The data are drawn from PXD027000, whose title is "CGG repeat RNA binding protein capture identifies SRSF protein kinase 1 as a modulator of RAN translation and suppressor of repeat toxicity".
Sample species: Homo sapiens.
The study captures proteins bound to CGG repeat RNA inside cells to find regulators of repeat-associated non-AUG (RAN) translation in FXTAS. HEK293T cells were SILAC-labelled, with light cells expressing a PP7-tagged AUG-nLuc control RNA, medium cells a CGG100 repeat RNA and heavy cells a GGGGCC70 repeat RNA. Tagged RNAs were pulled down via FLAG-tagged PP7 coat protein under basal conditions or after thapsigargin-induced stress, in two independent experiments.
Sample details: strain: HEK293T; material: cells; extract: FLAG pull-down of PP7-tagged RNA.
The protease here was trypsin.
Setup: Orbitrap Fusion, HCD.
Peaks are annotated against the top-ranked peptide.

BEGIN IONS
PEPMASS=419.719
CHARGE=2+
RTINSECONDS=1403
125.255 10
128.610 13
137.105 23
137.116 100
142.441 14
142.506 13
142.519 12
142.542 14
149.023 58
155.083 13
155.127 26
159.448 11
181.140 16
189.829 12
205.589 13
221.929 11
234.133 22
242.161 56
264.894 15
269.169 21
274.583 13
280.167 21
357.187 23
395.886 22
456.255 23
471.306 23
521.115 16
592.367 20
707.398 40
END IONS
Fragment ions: 155.13 [y1+ +K(+8)], 242.16 [y2+ +S], 357.19 [y3+ +D], 456.26 [y4+ +V], 592.37 [y5+ +K(+8)], 707.40 [y6+ +D], 137.12 [y1-H2O+]
Best candidate: MDK(+8)VDSK(+8)
Certainty: 99%
Alternatives: n/a
Formula: C21[13C]12H59N5[15N]4O13S
Monoisotopic mass: 837.4237 Da
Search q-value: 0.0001
Precursor neutral mass: 837.423 Da